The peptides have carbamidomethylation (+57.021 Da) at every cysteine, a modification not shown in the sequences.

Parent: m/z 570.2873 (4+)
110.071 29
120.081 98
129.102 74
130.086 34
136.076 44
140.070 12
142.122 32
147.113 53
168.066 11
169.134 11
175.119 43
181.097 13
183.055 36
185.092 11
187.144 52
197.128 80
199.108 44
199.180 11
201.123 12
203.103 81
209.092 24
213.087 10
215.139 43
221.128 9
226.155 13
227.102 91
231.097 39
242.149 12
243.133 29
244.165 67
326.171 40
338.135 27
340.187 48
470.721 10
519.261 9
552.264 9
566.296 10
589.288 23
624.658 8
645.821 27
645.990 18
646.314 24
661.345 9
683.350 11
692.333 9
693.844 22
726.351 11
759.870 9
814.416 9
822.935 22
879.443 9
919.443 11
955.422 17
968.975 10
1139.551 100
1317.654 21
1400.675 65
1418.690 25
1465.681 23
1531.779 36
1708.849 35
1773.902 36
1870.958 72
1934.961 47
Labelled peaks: 147.113 [y1 +K], 244.165 [y2 +P], 519.261 [y4 +QM[Oxidation]], 1708.849 [y14], 919.443 [y15++ +E], 1934.961 [y16 +P], 215.139 [b2 +IT], 683.350 [b6], 1317.654 [b11], 129.102 [y1-H2O], 130.086 [y1-NH3], 226.155 [y2-H2O], 1418.690 [y12-CH4SO], 1465.681 [y12-NH3], 1531.779 [y13-CH4SO], 1773.902 [y15-CH4SO], 1870.958 [y16-CH4SO], 197.128 [b2-H2O], 326.171 [b3-H2O], 552.264 [b5-H2O], 187.144 [a2], 340.187 [int(PEL)]
Proposed peptides:
  ITEPELIQLLESLNQQM[Oxidation]PK plus a calcium ion in place of two protons (+37.947 Da), site not determined	probable, 90%

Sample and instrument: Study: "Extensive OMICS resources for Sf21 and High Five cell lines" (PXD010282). The study's record names Spodoptera frugiperda and Trichoplusia ni. The sample: strain: Sf21; material: cells; extract: tryptic peptides, high pH reversed-phase prefractionated; method: MaxQuant Andromeda peak list, HCD FTMS. Digestion: trypsin. Processing: isotope clusters collapsed and converted to charge 1; other peaks left as measured.